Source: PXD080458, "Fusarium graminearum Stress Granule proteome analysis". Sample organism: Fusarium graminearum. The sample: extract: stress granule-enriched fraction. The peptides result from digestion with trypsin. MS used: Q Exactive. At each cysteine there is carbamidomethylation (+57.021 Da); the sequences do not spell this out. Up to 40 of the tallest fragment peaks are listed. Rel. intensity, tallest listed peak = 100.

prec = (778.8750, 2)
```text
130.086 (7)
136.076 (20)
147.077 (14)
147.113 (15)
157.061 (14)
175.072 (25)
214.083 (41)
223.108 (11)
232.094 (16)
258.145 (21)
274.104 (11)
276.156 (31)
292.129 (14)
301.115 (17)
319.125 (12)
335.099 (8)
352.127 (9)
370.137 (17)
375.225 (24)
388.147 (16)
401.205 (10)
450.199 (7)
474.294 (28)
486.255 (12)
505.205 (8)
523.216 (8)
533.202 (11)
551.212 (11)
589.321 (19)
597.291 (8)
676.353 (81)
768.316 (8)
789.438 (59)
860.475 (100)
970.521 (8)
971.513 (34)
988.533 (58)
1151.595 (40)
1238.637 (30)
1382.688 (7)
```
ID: SSGSSYQAISDVVEK
Certainty: 0.99
Lower-ranked matches: none
PTMs: none
Molecular formula: C65H105N17O27
Precursor mass error: -0.7 ppm
Bond coverage: 13 of 14
From protein: Replication factor C subunit 2 (FUG_LOCUS257669, A0A2H3G6U9)
Location: 300-314
Species: Gibberella zeae
Order not shown by the fragments: none
Peak labels: 147.113 y1 | 276.156 y2 | 375.225 y3 | 474.294 y4 | 589.321 y5 | 676.353 y6 | 789.438 y7 | 860.475 y8 | 988.533 y9 | 1151.595 y10 | 1238.637 y11 | 1382.688 y13 | 175.072 b2 | 232.094 b3 | 319.125 b4 | 768.316 b8 | 130.086 y1-NH3 | 258.145 y2-H2O | 970.521 y9-H2O | 971.513 y9-NH3 | 486.255 y9-NH3²⁺ | 157.061 b2-H2O | 214.083 b3-H2O | 301.115 b4-H2O | 388.147 b5-H2O | 551.212 b6-H2O | 147.077 a2 | 292.129 YQ internal | 401.205 SDVV internal | 450.199 SYQA internal | 136.076 imm Y